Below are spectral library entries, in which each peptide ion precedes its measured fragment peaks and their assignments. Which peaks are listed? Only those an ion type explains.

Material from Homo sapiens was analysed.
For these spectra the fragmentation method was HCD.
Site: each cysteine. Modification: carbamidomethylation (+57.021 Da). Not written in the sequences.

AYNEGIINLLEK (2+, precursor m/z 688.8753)
129.10,"22" [y1-H2O+]
130.09,"13" [y1-NH3+]
136.08,"94" [Imm-Y]
147.11,"20" [y1+]
207.11,"100" [a2+]
215.14,"74" [int LE-CO]
216.10,"21" [int NE-CO]
217.10,"8" [b2-H2O+]
226.08,"14" [int NE-H2O]
228.13,"30" [int IN]
235.11,"53" [b2+]
243.13,"8" [int LE]
244.09,"34" [int NE]
258.14,"18" [y2-H2O+]
276.16,"16" [y2+]
278.11,"16" [int YN]
301.11,"26" [int NEG]
341.22,"32" [int IIN]
349.15,"14" [b3+]
389.24,"23" [y3+]
414.20,"11" [int NEGI]
454.30,"8" [int IINL]
470.26,"8" [int NLLE]
502.32,"18" [y4+]
616.37,"39" [y5+]
729.45,"59" [y6+]
842.54,"17" [y7+]
899.56,"55" [y8+]
1028.60,"16" [y9+]
1142.65,"19" [y10+]
Confidence: high, 99%

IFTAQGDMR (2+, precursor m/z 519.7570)
120.08,"26" [Imm-F]
145.10,"6" [int TA-CO]
158.09,"5" [y1-NH3+]
173.09,"6" [int TA]
175.12,"27" [y1+]
200.10,"4" [int AQ]
221.13,"6" [int FT-CO]
231.11,"4" [int FT-H2O]
233.16,"53" [a2+]
249.12,"5" [int FT]
261.16,"21" [b2+]
289.13,"5" [y2-NH3+]
306.16,"76" [y2+]
344.20,"6" [b3-H2O+]
362.21,"6" [b3+]
372.15,"5" [int AQGD]
454.21,"5" [y8-H2O++]
478.21,"15" [y4+]
589.24,"7" [y5-NH3+]
606.27,"24" [y5+]
677.30,"34" [y6+]
760.34,"5" [y7-H2O+]
778.35,"100" [y7+]
907.41,"6" [y8-H2O+]
925.42,"35" [y8+]
Confidence: high, 99%